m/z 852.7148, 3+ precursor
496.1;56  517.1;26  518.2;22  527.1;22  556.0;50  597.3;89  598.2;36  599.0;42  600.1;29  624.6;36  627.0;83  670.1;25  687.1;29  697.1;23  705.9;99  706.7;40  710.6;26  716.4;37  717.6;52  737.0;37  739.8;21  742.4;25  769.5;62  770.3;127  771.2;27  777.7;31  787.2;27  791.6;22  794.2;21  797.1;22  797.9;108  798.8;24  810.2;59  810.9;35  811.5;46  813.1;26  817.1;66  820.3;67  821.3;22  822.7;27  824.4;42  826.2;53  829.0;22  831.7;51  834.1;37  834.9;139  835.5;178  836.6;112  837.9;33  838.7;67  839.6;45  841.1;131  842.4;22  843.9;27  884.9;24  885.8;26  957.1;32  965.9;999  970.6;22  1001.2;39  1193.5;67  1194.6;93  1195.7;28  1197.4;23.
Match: MSGEC[Trioxidation]APNVSVSVSTSHTTISGGGSR - 35%
Peak annotations:
965.9 y20²⁺
835.5 y9
836.6 y9+i
627.0 b6
556.0 b5

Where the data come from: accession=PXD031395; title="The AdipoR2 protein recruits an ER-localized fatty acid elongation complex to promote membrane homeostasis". Species in the dataset: Caenorhabditis elegans and Homo sapiens. Experimental condition: material: whole worms; extract: anti-HA immunoprecipitate; method: Orbitrap Fusion, CID ion trap. Protease: trypsin. Fragmentation: CID. Fragment tolerance: 0.5 m/z.